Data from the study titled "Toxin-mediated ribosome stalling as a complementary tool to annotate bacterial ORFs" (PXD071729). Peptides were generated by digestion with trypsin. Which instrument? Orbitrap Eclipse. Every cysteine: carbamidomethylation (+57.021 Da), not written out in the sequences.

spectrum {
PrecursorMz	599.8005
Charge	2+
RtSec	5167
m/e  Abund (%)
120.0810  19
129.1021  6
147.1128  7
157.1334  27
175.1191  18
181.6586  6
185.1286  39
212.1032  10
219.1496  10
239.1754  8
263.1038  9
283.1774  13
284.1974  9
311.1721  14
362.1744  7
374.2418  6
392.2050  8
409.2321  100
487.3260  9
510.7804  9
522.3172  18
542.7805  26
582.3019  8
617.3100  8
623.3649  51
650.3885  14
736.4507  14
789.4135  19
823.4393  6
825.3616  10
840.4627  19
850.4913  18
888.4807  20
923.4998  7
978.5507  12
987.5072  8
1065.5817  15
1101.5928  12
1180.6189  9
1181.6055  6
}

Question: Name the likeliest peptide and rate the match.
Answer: NPM(+15.99)W(+3.99)YLNLK 90%

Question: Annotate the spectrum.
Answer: {"y1-H2O": 129.1021, "y1": 147.1128, "b2": 212.1032, "y3": 374.2418, "y4": 487.3260, "y8-CH4SO^2": 510.7804, "y8^2": 542.7805, "y5": 650.3885, "y6-NH3": 823.4393, "b6": 825.3616, "y6": 840.4627, "y7-CH4SO": 923.4998, "y7": 987.5072}

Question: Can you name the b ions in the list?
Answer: b2 and b6.